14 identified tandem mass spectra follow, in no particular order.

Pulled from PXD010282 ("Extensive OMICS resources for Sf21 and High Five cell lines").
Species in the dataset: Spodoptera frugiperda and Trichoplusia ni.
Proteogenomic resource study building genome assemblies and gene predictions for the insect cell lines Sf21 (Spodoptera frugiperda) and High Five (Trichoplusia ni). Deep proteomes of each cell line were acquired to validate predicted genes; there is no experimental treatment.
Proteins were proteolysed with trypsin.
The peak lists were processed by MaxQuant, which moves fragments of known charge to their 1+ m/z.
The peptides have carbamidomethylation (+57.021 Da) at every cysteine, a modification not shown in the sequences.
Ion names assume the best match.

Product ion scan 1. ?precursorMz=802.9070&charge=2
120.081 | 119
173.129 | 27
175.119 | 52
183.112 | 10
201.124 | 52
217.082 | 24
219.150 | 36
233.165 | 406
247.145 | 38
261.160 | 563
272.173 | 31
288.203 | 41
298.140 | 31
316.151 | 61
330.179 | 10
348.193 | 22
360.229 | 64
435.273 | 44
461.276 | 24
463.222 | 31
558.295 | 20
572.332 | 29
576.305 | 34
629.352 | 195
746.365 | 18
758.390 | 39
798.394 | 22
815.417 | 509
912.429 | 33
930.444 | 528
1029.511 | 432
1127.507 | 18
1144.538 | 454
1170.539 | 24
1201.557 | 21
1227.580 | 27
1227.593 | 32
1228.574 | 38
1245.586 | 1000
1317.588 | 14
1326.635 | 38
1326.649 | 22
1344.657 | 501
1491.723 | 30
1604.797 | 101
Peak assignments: 120.081 = immonium F; 173.129 = internal-VT-CO; 175.119 = y1; 183.112 = internal-VT-H2O; 201.124 = internal-VT; 217.082 = internal-TD; 219.150 = internal-FV-CO; 233.165 = a2; 247.145 = internal-FV; 261.160 = b2; 288.203 = y2; 298.140 = internal-VTD-H2O; 316.151 = internal-VTD; 330.179 = internal-FVT-H2O; 348.193 = internal-FVT; 360.229 = b3; 435.273 = y3; 461.276 = b4; 463.222 = internal-FVTD; 558.295 = b5-H2O; 572.332 = y4; 576.305 = b5; 629.352 = y5; 746.365 = y13++; 758.390 = y6; 798.394 = y7-NH3; 815.417 = y7; 912.429 = y8-H2O; 930.444 = y8; 1029.511 = y9; 1127.507 = y10-NH3; 1144.538 = y10; 1170.539 = b11; 1227.580 = y11-H2O; 1228.574 = y11-H2O 13C; 1245.586 = y11; 1326.649 = y12-H2O; 1344.657 = y12; 1491.723 = y13; 1604.797 = prec
Candidates:
1. LFVTDVDGEGHFLR (confident, 99%)
Modifications: none
Backbone bonds with an ion: 13 of 13

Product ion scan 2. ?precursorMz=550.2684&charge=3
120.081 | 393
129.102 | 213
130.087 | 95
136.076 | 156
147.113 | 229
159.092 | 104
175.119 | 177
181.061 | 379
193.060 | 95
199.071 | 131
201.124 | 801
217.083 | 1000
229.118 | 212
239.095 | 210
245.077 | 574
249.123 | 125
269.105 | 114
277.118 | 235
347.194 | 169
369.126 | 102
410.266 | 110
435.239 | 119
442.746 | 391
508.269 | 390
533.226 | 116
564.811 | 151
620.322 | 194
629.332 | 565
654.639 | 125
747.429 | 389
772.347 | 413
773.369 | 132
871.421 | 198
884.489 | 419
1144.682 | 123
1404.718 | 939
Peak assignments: 120.081 = immonium F; 129.102 = y1-H2O; 130.087 = y1-NH3; 147.113 = y1; 217.083 = a2; 245.077 = b2; 249.123 = internal-EF-CO; 277.118 = internal-EF; 347.194 = y3; 442.746 = y8++; 508.269 = y9++; 564.811 = y10++; 620.322 = y11-H2O++; 629.332 = y11++; 747.429 = y7; 884.489 = y8; 1404.718 = y12
Candidates:
1. DEFELMHSTLVAEK (confident, 99%)
Modifications: none
Backbone bonds with an ion: 8 of 13

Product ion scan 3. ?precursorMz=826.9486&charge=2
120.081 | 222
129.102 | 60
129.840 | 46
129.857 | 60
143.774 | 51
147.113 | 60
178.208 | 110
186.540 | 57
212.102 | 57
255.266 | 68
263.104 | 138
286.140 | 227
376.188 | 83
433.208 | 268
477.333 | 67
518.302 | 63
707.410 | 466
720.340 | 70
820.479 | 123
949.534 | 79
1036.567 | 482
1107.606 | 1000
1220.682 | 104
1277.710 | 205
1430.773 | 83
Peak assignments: 120.081 = immonium F; 129.102 = y1-H2O; 147.113 = y1; 263.104 = b2; 286.140 = internal-DIG; 376.188 = b3; 433.208 = b4; 707.410 = y6; 949.534 = y8; 1036.567 = y9; 1107.606 = y10; 1220.682 = y11; 1277.710 = y12
Candidates:
1. FDIGIASELPTAYKK (confident, 99%)
Modifications: none
Backbone bonds with an ion: 8 of 14

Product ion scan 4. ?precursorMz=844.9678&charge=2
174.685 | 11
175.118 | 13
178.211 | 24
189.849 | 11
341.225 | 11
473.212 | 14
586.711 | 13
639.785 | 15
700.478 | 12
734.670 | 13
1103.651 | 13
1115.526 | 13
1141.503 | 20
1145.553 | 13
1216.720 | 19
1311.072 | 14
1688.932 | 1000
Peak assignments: 175.118 = y1; 473.212 = b4; 700.478 = y6; 1103.651 = y10; 1216.720 = y11; 1688.932 = prec
Candidates:
1. SRNDITSSQSLLVIR (probable, 90%)
Modifications: none
Backbone bonds with an ion: 4 of 14

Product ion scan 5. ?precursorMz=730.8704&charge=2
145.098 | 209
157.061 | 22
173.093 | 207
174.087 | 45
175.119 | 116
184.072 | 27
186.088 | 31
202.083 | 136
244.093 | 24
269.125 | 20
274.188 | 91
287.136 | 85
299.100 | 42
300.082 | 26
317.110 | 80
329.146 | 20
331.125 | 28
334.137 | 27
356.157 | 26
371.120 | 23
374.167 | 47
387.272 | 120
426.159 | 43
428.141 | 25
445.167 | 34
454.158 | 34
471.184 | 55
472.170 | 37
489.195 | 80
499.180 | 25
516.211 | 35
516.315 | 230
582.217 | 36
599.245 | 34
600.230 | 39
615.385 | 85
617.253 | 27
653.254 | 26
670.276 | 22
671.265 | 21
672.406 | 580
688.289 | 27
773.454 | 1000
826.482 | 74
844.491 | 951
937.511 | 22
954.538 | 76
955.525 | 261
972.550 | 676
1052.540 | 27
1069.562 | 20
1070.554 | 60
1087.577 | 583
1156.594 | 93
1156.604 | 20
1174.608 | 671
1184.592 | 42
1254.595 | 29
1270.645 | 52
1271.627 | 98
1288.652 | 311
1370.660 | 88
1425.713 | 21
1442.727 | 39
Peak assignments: 145.098 = a2; 173.093 = b2; 174.087 = internal-NS-CO; 175.119 = y1; 184.072 = internal-NS-H2O; 186.088 = internal-AN; 202.083 = internal-NS; 244.093 = internal-DQ; 269.125 = b3-H2O; 274.188 = y2; 287.136 = b3; 299.100 = internal-NSD-H2O; 317.110 = internal-NSD; 331.125 = internal-SDQ; 356.157 = b4-H2O; 374.167 = b4; 387.272 = y3; 445.167 = internal-NSDQ; 471.184 = b5-H2O; 472.170 = b5-NH3; 489.195 = b5; 516.315 = y4; 599.245 = b6-H2O; 600.230 = b6-NH3; 615.385 = y5; 617.253 = b6; 670.276 = b7-H2O; 671.265 = b7-NH3; 672.406 = y6; 688.289 = b7; 773.454 = y7; 826.482 = y8-H2O; 844.491 = y8; 954.538 = y9-H2O; 955.525 = y9-NH3; 972.550 = y9; 1069.562 = y10-H2O; 1070.554 = y10-NH3; 1087.577 = y10; 1156.594 = y11-H2O; 1174.608 = y11; 1270.645 = y12-H2O; 1271.627 = y12-NH3; 1288.652 = y12
Candidates:
1. TANSDQATGVEIVR (confident, 99%)
Modifications: none
Backbone bonds with an ion: 12 of 13

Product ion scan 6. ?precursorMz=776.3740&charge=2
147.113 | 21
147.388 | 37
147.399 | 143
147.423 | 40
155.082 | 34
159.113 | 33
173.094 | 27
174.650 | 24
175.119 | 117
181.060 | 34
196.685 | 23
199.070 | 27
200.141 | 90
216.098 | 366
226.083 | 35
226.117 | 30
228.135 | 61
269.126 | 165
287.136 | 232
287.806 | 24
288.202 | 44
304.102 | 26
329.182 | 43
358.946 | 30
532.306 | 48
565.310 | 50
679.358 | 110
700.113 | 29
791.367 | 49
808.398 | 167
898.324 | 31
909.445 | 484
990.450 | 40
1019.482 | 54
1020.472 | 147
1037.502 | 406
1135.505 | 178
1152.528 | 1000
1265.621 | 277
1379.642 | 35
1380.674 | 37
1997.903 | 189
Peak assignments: 155.082 = b2-H2O; 173.094 = b2; 175.119 = y1; 200.141 = internal-NL-CO; 216.098 = internal-TN; 228.135 = internal-NL; 269.126 = b3-H2O; 287.136 = b3; 288.202 = y2; 329.182 = internal-TNL; 565.310 = y4; 679.358 = y5; 791.367 = y6-NH3; 808.398 = y6; 909.445 = y7; 1019.482 = y8-H2O; 1020.472 = y8-NH3; 1037.502 = y8; 1135.505 = y9-NH3; 1152.528 = y9; 1265.621 = y10; 1379.642 = y11
Candidates:
1. ATNLDQTENNYIR (confident, 99%)
Modifications: none
Backbone bonds with an ion: 10 of 12

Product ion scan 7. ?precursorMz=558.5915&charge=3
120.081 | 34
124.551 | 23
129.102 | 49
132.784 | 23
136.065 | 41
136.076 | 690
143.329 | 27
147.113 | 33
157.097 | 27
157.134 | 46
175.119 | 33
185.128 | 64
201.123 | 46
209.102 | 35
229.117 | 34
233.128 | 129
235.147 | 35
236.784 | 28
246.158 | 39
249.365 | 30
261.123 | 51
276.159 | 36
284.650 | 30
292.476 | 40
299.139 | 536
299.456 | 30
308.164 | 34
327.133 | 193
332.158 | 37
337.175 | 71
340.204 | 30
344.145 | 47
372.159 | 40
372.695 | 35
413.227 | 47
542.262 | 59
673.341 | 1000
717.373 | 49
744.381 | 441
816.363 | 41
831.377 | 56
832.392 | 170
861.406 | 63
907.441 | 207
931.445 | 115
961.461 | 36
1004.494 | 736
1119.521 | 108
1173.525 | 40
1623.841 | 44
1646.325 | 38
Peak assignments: 136.076 = immonium Y; 175.119 = y1; 201.123 = internal-VE-CO; 229.117 = internal-VE; 233.128 = internal-PY-CO; 261.123 = internal-PY; 299.139 = a2; 327.133 = b2; 332.158 = internal-PYA; 337.175 = y5++; 344.145 = internal-VED; 372.695 = y6++; 413.227 = y3; 673.341 = y5; 744.381 = y6; 907.441 = y7; 1004.494 = y8; 1119.521 = y9
Candidates:
1. YYVEDPYAPYHTR (confident, 99%)
Modifications: none
Backbone bonds with an ion: 8 of 12

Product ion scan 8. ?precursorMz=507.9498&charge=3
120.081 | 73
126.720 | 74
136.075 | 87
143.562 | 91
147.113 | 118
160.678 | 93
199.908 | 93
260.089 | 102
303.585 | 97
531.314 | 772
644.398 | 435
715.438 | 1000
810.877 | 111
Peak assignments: 120.081 = immonium F; 147.113 = y1; 531.314 = y5; 644.398 = y6; 715.438 = y7
Candidates:
1. MSSFIGAIAIGDLVK (probable, 90%)
Modifications: none
Backbone bonds with an ion: 4 of 14

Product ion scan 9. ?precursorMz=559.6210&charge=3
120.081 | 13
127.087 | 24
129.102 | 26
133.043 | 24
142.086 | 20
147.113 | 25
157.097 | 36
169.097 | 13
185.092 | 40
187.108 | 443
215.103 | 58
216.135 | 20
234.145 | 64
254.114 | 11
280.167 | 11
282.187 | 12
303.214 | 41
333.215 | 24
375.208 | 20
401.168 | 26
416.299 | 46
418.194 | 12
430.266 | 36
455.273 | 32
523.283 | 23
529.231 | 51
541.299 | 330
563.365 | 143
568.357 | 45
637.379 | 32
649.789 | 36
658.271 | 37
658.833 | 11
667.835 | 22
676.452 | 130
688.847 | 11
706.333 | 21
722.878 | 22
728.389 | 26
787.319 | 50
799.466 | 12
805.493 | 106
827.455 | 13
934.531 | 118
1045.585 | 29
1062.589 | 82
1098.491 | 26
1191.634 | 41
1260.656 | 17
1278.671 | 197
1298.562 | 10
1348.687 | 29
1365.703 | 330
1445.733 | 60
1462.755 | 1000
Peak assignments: 120.081 = immonium F; 129.102 = y1-H2O; 147.113 = y1; 157.097 = internal-PS-CO; 185.092 = internal-PS; 187.108 = a2; 215.103 = b2; 282.187 = y4++; 303.214 = y2; 401.168 = internal-PSSE; 416.299 = y3; 523.283 = y8-NH3++; 563.365 = y4; 658.271 = internal-PSSEQE; 676.452 = y5; 722.878 = y12-H2O++; 805.493 = y6; 934.531 = y7; 1062.589 = y8; 1191.634 = y9; 1260.656 = y10-H2O; 1278.671 = y10; 1348.687 = y11-NH3; 1365.703 = y11; 1445.733 = y12-NH3; 1462.755 = y12
Candidates:
1. DVPSSEQEELFIRK (confident, 99%)
Modifications: none
Backbone bonds with an ion: 12 of 13

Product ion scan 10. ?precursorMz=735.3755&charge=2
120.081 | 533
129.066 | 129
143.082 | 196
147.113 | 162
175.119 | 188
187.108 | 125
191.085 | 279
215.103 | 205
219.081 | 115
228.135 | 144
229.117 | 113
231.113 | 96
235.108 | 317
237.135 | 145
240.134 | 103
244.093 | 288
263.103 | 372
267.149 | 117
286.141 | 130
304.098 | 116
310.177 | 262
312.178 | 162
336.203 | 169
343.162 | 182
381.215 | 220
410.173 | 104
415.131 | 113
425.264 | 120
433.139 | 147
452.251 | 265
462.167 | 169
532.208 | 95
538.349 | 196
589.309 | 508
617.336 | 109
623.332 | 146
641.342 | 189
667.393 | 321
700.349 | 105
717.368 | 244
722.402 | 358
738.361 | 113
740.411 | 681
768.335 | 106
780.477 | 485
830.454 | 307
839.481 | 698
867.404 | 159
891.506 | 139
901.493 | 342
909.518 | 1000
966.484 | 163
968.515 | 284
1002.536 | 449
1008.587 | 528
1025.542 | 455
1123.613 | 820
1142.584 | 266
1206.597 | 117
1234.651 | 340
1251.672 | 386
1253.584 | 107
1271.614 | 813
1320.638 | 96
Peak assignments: 175.119 = y1; 191.085 = a2; 219.081 = b2; 312.178 = y2; 343.162 = internal-QDV; 425.264 = y3; 462.167 = b4; 538.349 = y4; 617.336 = y10-H2O++; 667.393 = y5; 780.477 = y6; 891.506 = y7-H2O; 909.518 = y7; 1008.587 = y8; 1123.613 = y9; 1234.651 = y10-NH3; 1251.672 = y10
Candidates:
1. SMQDVELELLHR (confident, 99%)
Modifications: none
Backbone bonds with an ion: 10 of 11

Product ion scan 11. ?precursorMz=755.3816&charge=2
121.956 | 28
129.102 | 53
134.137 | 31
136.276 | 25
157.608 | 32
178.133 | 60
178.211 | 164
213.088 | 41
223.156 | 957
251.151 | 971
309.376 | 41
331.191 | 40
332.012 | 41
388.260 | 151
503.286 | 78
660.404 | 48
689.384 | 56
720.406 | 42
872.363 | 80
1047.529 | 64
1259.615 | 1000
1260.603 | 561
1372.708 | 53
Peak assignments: 129.102 = y1-H2O; 213.088 = internal-PD; 223.156 = a2; 251.151 = b2; 388.260 = y4; 503.286 = y5; 689.384 = y7; 1047.529 = y11; 1259.615 = y13; 1372.708 = y14
Candidates:
1. HLPDASEASVDAGLK (probable, 90%)
Modifications: none
Backbone bonds with an ion: 6 of 14

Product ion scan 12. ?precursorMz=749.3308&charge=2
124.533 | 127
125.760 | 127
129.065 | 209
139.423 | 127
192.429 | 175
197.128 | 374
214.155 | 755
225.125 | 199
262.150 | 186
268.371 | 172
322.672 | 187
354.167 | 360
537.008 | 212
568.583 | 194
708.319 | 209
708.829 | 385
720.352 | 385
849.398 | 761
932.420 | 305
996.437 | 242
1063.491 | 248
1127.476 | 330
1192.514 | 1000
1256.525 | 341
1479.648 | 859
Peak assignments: 214.155 = a2; 225.125 = b2-NH3; 262.150 = y2; 354.167 = b3-NH3; 720.352 = y6; 849.398 = y7; 996.437 = y8; 1127.476 = y9; 1192.514 = y10-CH4SO; 1256.525 = y10
Candidates:
1. QIEMM[Oxidation]ESEELSR (confident, 98%)
Modifications: oxidation on M5
Backbone bonds with an ion: 6 of 11

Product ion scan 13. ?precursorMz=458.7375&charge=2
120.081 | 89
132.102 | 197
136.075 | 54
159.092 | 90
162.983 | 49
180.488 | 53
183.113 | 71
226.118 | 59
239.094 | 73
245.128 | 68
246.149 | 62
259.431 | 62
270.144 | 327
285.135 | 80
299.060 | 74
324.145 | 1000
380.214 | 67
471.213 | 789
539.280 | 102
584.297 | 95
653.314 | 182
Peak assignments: 120.081 = immonium F; 132.102 = y1; 159.092 = immonium W; 285.135 = internal-HF; 324.145 = b2; 471.213 = b3; 584.297 = b4; 653.314 = b5-H2O
Candidates:
1. WHFISNL (confident, 98%)
Modifications: none
Backbone bonds with an ion: 4 of 6

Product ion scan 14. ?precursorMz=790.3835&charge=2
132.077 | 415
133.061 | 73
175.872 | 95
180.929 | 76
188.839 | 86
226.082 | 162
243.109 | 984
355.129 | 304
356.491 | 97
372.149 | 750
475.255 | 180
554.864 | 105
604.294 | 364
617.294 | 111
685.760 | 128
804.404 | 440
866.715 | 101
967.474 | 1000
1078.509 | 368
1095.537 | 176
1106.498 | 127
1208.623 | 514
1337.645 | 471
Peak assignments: 226.082 = b2-NH3; 243.109 = b2; 355.129 = b3-NH3; 372.149 = b3; 475.255 = y4; 604.294 = y5; 804.404 = y7; 967.474 = y8; 1078.509 = y9-NH3; 1095.537 = y9; 1208.623 = y10; 1337.645 = y11
Candidates:
1. NQELQYSLEEAQK (confident, 99%)
Modifications: none
Backbone bonds with an ion: 7 of 12